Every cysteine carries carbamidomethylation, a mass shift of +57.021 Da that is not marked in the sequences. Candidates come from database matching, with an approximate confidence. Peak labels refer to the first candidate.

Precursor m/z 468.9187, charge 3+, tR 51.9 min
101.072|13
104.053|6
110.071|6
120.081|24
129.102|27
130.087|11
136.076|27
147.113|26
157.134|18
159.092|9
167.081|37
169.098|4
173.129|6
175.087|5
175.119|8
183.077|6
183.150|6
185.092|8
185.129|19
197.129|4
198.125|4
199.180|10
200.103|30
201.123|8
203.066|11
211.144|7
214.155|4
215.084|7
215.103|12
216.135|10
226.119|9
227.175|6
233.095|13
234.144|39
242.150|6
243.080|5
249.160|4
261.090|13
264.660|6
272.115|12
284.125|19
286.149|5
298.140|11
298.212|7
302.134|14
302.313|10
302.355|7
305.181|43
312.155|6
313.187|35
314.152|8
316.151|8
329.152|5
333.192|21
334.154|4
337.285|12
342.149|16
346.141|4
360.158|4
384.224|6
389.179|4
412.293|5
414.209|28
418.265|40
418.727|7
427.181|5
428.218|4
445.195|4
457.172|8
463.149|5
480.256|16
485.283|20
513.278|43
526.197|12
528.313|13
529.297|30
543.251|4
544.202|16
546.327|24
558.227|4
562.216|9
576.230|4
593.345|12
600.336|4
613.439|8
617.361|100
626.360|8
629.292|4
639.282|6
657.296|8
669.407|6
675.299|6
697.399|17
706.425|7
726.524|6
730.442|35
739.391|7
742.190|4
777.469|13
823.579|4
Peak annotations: [(101.072, "imm Q"), (104.053, "imm M"), (129.102, "y1-H2O"), (130.087, "y1-NH3"), (147.113, "y1"), (201.123, "y4-NH3^2+"), (216.135, "y2-H2O"), (233.095, "a2"), (234.144, "y2"), (243.080, "b2-H2O"), (261.090, "b2"), (264.660, "y5-H2O^2+"), (284.125, "internal-VDS-H2O"), (298.140, "internal-DSL-H2O"), (298.212, "internal-LLA"), (302.134, "internal-VDS"), (305.181, "y3"), (313.187, "internal-LAQ"), (316.151, "internal-DSL"), (342.149, "b3-H2O"), (346.141, "internal-MVD"), (360.158, "b3"), (384.224, "internal-AQLA"), (418.265, "y4"), (457.172, "b4-H2O"), (528.313, "y5-H2O"), (529.297, "y5-NH3"), (544.202, "b5-H2O"), (546.327, "y5"), (562.216, "b5"), (600.336, "y6-NH3"), (617.361, "y6"), (657.296, "b6-H2O"), (675.299, "b6"), (730.442, "y7")]
Match: EMVDSLLAQLASK
Estimated confidence: 99%
Next best: -
Elemental formula: C60H105N15O21S; Calculated mass: 1403.7330 Da; Error: +0.9 ppm; Bonds covered: 10 of 12; Order not shown by the fragments: E1-M2, D4-S5
Apparently also in the isolation window: REQVLALIFWK (3+, m/z 468.28): b2 286.149, y2 333.192, b3 414.209, y3 480.256, b4 513.278, y4 593.345, b5 626.360, b6 697.399, y5 706.425, y6 777.469

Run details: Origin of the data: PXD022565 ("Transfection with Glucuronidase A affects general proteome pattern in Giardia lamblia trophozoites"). Organism of origin: Giardia duodenalis assemblage B. Protein cleavage by trypsin. Instrument used: Q Exactive HF. Fragmentation used: HCD.